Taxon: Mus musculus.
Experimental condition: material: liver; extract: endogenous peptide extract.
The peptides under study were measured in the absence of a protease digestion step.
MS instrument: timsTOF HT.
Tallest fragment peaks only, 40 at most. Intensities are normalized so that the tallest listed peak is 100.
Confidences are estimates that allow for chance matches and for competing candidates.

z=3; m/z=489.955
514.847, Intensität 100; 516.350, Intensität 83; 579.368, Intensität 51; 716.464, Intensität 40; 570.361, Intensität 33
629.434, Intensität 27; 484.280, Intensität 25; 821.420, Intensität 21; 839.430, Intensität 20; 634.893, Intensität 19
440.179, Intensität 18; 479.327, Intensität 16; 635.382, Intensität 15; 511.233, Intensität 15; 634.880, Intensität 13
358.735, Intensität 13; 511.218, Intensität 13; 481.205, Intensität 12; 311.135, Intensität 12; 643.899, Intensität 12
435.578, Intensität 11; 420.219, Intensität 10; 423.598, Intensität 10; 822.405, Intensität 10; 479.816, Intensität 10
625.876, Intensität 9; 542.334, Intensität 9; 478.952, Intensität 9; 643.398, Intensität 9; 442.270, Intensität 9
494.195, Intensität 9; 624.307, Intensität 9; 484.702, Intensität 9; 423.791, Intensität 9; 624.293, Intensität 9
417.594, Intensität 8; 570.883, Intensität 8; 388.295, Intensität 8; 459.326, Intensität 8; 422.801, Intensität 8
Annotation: 388.295 y3, 459.326 y4, 516.350 y5, 629.434 y6, 716.464 y7, 358.735 y7 2+, 479.327 y9 2+, 514.847 y10 2+, 579.368 y11 2+, 643.398 y12 2+, 311.135 b3, 440.179 b4, 511.218 b5, 624.293 b6, 839.430 b8, 420.219 b8 2+, 570.361 y11-H2O 2+, 634.880 y12-NH3 2+, 494.195 b5-NH3, 821.420 b8-H2O, 822.405 b8-NH3, 484.280 parent-NH3 3+, 442.270 EALK internal, 635.382 y12-NH3 2+ 13C, 643.899 y12 2+ 13C
Peptide call: (-17.03)-QAQEALKSLGALKK (confidence 0.99)
Modifications: cyclisation to pyroglutamate on the N-terminus | Calculated mass: 1466.8457 Da | Bonds covered: 10 of 13 | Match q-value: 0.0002 | Protein: Transducin beta-like protein 2 (Tbl2, Q9R099) | Taxon: Mus musculus | Precursor neutral mass: 1466.843 Da